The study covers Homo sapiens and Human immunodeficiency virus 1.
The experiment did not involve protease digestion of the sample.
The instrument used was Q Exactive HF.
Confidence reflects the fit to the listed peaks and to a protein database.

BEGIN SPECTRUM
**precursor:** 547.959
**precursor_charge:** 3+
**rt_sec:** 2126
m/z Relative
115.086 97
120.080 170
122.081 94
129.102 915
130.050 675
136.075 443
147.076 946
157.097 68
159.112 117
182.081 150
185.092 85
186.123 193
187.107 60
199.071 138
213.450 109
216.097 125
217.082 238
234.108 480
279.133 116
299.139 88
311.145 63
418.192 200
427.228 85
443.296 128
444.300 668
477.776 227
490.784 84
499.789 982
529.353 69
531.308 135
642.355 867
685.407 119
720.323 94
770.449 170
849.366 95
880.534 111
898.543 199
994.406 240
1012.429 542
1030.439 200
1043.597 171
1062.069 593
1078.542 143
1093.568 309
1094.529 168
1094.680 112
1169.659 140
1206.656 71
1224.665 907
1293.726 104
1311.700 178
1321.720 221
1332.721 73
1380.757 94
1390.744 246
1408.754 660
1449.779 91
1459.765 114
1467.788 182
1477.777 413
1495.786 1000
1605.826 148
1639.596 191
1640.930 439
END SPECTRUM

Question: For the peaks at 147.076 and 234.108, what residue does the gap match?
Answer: The gap equals 87.032 and corresponds to serine (S), which has a residue mass of 87.032.

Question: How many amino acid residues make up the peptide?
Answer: A total of 14 residues.

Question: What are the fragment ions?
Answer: y1 (147.076), y2 (234.108), y4 (418.192), b2 (187.107), b6 (642.355), b7 (770.449), b8 (898.543), b9++ (531.308), b10 (1224.665), b11 (1321.720), b12 (1408.754), b13 (1495.786), y1-NH3 (130.050), y2-H2O (216.097), y2-NH3 (217.082), b8-H2O (880.534), b9-H2O (1043.597), b10-H2O (1206.656), b12-H2O (1390.744), b13-H2O (1477.777), a2 (159.112), a11 (1293.726), a12 (1380.757), a13 (1467.788), int PS-CO (157.097), int PS (185.092), immonium Y (136.075)

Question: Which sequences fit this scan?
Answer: SVRIADKKYYPSSQ - 99%

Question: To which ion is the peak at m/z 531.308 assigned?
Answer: The peak at m/z 531.308 is the ion b9++, which here means the first 9 residues (SVRIADKKY), charge 2+.